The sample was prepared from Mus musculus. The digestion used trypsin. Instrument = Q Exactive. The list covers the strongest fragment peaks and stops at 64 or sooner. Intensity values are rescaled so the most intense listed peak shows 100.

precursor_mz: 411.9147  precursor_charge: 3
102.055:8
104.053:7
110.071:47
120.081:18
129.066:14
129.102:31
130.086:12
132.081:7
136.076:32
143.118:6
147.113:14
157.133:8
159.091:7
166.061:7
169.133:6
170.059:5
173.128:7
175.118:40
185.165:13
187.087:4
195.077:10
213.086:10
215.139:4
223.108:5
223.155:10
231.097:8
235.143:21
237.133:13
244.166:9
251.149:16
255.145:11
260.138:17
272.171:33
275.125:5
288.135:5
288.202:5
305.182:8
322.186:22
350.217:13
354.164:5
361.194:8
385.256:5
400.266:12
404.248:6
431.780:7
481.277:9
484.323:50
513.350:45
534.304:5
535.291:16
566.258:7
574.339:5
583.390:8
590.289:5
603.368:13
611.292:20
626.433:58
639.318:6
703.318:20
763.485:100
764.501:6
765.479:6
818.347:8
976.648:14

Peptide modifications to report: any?
No, none to report.

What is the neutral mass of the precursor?
The calculation (m/z − 1.00728) × 3 returns 1232.722 Da.

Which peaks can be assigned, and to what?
[(175.118, "y(1) +R"), (272.171, "y(2) +P"), (400.266, "y(3) +K"), (513.350, "y(4) +I"), (626.433, "y(5) +L"), (763.485, "y(6) +H"), (431.780, "y(7)++ +V"), (361.194, "b(6)++"), (255.145, "y(2)-NH3"), (354.164, "b(3)-H2O"), (590.289, "b(5)-H2O"), (102.055, "a(1)"), (231.097, "a(2)"), (223.155, "HL-CO internal"), (237.133, "VH internal"), (251.149, "HL internal"), (350.217, "LVH internal"), (110.071, "imm(H)")]

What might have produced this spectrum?
1) EELVHLIKPR (confident, 99%)